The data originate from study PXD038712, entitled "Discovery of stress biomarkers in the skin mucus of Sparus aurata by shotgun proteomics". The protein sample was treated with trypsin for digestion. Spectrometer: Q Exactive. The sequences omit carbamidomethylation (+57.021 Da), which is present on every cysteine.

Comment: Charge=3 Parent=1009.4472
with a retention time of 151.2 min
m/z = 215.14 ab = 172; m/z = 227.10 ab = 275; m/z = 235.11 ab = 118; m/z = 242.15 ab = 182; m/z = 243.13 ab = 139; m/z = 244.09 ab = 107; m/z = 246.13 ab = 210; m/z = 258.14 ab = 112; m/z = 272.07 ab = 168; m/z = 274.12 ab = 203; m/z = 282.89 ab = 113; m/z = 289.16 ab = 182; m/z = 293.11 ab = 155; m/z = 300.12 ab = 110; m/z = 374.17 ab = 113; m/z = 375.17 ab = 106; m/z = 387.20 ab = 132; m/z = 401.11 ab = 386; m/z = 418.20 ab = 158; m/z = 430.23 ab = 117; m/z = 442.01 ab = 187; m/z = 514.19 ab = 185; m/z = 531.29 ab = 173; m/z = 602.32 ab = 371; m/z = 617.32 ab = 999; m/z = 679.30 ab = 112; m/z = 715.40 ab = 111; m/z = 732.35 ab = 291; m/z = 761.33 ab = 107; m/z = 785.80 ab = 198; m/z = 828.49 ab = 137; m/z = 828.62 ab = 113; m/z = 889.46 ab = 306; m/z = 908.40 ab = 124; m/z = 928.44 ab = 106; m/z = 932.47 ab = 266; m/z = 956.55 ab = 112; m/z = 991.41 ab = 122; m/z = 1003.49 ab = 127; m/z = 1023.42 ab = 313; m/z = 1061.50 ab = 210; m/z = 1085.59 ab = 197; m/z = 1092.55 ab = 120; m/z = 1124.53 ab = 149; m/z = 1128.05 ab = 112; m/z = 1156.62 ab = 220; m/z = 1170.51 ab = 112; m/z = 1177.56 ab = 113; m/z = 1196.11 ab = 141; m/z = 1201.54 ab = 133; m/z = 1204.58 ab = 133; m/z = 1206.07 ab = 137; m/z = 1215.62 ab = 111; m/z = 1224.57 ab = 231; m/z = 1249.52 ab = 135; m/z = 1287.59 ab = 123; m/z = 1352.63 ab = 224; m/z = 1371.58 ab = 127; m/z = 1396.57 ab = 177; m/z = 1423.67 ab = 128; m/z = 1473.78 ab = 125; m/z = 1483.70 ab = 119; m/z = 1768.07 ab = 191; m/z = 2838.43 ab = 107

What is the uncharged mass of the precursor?
Neutral mass = 3 × (m/z − 1.00728) = 3025.320 Da.

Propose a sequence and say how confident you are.
CLIQDMFDPEFFMGAYETVDPSTNAK (prob. 99%)

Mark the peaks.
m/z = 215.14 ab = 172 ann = n/a; m/z = 227.10 ab = 275 ann = n/a; m/z = 235.11 ab = 118 ann = n/a; m/z = 242.15 ab = 182 ann = n/a; m/z = 243.13 ab = 139 ann = n/a; m/z = 244.09 ab = 107 ann = n/a; m/z = 246.13 ab = 210 ann = a2; m/z = 258.14 ab = 112 ann = n/a; m/z = 272.07 ab = 168 ann = n/a; m/z = 274.12 ab = 203 ann = b2; m/z = 282.89 ab = 113 ann = n/a; m/z = 289.16 ab = 182 ann = n/a; m/z = 293.11 ab = 155 ann = n/a; m/z = 300.12 ab = 110 ann = internal-DPS; m/z = 374.17 ab = 113 ann = internal-PEF; m/z = 375.17 ab = 106 ann = n/a; m/z = 387.20 ab = 132 ann = b3; m/z = 401.11 ab = 386 ann = n/a; m/z = 418.20 ab = 158 ann = n/a; m/z = 430.23 ab = 117 ann = n/a; m/z = 442.01 ab = 187 ann = n/a; m/z = 514.19 ab = 185 ann = n/a; m/z = 531.29 ab = 173 ann = n/a; m/z = 602.32 ab = 371 ann = n/a; m/z = 617.32 ab = 999 ann = y6; m/z = 679.30 ab = 112 ann = n/a; m/z = 715.40 ab = 111 ann = n/a; m/z = 732.35 ab = 291 ann = y7; m/z = 761.33 ab = 107 ann = b6; m/z = 785.80 ab = 198 ann = n/a; m/z = 828.49 ab = 137 ann = n/a; m/z = 828.62 ab = 113 ann = n/a; m/z = 889.46 ab = 306 ann = n/a; m/z = 908.40 ab = 124 ann = b7; m/z = 928.44 ab = 106 ann = n/a; m/z = 932.47 ab = 266 ann = y9; m/z = 956.55 ab = 112 ann = n/a; m/z = 991.41 ab = 122 ann = n/a; m/z = 1003.49 ab = 127 ann = n/a; m/z = 1023.42 ab = 313 ann = b8; m/z = 1061.50 ab = 210 ann = y10; m/z = 1085.59 ab = 197 ann = n/a; m/z = 1092.55 ab = 120 ann = n/a; m/z = 1124.53 ab = 149 ann = n/a; m/z = 1128.05 ab = 112 ann = n/a; m/z = 1156.62 ab = 220 ann = n/a; m/z = 1170.51 ab = 112 ann = n/a; m/z = 1177.56 ab = 113 ann = n/a; m/z = 1196.11 ab = 141 ann = n/a; m/z = 1201.54 ab = 133 ann = n/a; m/z = 1204.58 ab = 133 ann = n/a; m/z = 1206.07 ab = 137 ann = n/a; m/z = 1215.62 ab = 111 ann = n/a; m/z = 1224.57 ab = 231 ann = y11; m/z = 1249.52 ab = 135 ann = b10; m/z = 1287.59 ab = 123 ann = n/a; m/z = 1352.63 ab = 224 ann = y13; m/z = 1371.58 ab = 127 ann = n/a; m/z = 1396.57 ab = 177 ann = b11; m/z = 1423.67 ab = 128 ann = n/a; m/z = 1473.78 ab = 125 ann = n/a; m/z = 1483.70 ab = 119 ann = n/a; m/z = 1768.07 ab = 191 ann = n/a; m/z = 2838.43 ab = 107 ann = n/a

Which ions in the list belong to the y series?
y6, y7, y9, y10, y11 and y13.

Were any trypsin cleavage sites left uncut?
No site was missed.

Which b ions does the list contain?
b2, b3, b6, b7, b8, b10 and b11.